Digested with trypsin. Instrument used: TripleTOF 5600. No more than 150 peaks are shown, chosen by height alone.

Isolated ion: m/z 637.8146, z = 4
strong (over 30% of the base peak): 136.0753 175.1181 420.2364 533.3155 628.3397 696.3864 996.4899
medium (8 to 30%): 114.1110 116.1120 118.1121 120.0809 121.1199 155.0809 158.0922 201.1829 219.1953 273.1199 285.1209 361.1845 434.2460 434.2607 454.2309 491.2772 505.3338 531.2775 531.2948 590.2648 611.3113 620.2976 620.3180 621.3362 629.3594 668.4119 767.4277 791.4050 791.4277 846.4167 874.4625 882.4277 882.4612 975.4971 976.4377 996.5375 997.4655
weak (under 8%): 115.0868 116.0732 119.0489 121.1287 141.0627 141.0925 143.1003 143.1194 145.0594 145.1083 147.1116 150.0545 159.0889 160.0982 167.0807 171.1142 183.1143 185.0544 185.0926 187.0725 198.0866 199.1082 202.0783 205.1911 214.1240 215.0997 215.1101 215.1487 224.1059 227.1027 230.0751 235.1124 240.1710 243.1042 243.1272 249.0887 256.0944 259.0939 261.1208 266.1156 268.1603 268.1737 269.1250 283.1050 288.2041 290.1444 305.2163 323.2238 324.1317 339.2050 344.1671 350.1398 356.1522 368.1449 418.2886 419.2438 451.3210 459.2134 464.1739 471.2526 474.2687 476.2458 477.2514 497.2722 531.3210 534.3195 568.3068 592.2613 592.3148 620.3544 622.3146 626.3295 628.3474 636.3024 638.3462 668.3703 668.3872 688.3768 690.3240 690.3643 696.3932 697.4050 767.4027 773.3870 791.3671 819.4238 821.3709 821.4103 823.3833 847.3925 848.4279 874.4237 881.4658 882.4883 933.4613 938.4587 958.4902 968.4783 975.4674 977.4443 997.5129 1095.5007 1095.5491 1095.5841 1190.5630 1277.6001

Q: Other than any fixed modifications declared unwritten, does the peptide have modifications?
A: Affirmative: an iTRAQ 8-plex tag on the N-terminus and oxidation on M14.

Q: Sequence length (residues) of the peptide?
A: It contains 21 residues.

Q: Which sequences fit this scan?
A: [iTRAQ8plex]-DLYANNVLSGGTTM[Oxidation]YPGIADR
Certainty: confident
Competing matches: none in contention

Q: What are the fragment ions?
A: 114.1110 tag reporter, 116.1120 tag reporter, 118.1121 tag reporter, 121.1199 tag reporter, 136.0753 imm Y, 143.1194 internal GI-CO, 145.0594 internal SG, 155.0809 internal PG, 158.0922 y1-NH3, 171.1142 internal GI, 175.1181 y1, 187.0725 internal AD, 249.0887 internal TM[Oxidation], 261.1208 internal YP, 273.1199 y2-NH3, 290.1444 y2, 339.2050 internal PGIA, 350.1398 internal TTM[Oxidation], 361.1845 y3, 420.2364 b1, 454.2309 internal PGIAD, 474.2687 y4, 505.3338 a2, 531.2948 y5, 533.3155 b2, 534.3195 b2 M+1, 590.2648 y11-H2O++, 611.3113 y6-NH3, 628.3397 y6, 668.3872 a3, 696.3864 b3, 767.4277 b4, 773.3870 y7-H2O, 791.4050 y7, 881.4658 b5, 882.4277 y17-H2O++, 938.4587 y8

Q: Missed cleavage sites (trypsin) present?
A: No site was missed.

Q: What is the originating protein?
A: Actin alpha cardiac muscle 1 (ACTC1, A0ABI7ZQP5), residues 533 to 553 (shared; other genes: 1).